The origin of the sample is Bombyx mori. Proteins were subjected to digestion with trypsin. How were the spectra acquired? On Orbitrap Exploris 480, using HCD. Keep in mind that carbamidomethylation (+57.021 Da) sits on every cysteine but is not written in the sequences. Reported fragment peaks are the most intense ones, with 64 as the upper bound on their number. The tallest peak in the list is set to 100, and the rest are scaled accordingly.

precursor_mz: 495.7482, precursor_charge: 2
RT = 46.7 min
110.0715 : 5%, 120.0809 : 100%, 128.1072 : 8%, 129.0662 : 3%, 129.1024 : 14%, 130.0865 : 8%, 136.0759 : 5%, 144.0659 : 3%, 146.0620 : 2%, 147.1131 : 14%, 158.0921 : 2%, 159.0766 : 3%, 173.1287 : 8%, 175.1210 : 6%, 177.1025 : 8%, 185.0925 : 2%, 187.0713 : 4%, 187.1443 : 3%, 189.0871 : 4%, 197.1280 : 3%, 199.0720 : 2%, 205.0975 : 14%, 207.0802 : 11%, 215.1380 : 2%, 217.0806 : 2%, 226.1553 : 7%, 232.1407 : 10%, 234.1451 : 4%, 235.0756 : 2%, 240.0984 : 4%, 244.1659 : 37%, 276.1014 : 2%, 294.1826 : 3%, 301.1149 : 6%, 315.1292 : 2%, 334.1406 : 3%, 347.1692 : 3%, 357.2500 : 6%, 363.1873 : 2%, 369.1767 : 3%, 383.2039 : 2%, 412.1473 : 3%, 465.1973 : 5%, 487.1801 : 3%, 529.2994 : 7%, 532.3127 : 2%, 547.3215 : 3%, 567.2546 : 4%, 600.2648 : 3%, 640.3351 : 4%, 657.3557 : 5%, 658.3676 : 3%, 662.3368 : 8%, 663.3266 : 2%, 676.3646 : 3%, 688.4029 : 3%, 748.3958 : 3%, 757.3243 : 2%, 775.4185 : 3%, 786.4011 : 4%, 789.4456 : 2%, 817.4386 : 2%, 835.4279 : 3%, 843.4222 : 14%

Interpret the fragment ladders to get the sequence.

Precursor m/z 495.7482, charge 2+, neutral mass 989.482 Da.

y series, C-terminal end first, starting from the mass of water plus a proton (19.018):
y1 147.1131: +128.0953 = K
y2 244.1659: +97.0528 = P
y3 357.2500: +113.0841 = L/I
y5 529.2994: +172.0494 = a gap that could be D + G
y6 657.3557: +128.0563 = Q
y7 786.4011: +129.0454 = E
y8 843.4222: +57.0211 = G
Remainder from the last y ion to MH+: 147.07 = F

In the b series, reading runs from the N-terminus and begins at a proton (1.007):
b2 205.0975: +204.0902 = a gap that could be F + G
b3 334.1406: +129.0431 = E

So far the sequence reads FGEQ{172.0494}LPK, with masses in place of the unread parts. Any L could be I.

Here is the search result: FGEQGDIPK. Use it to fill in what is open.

- GD: calculated 172.048, observed 172.0494
Its calculated mass is 989.482 Da, and the precursor gives 989.482.

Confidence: near certain, 99%
Peak assignments: {"imm F": 120.0809, "y(1)-H2O": 129.1024, "y(1)-NH3": 130.0865, "y(1)": 147.1131, "internal GE-CO": 159.0766, "a(2)": 177.1025, "internal GE": 187.0713, "b(2)": 205.0975, "y(2)-H2O": 226.1553, "y(2)": 244.1659, "internal QGD": 301.1149, "internal GEQ": 315.1292, "b(3)": 334.1406, "y(3)": 357.2500, "y(5)": 529.2994, "y(6)-NH3": 640.3351, "y(6)": 657.3557, "y(7)": 786.4011, "y(8)": 843.4222}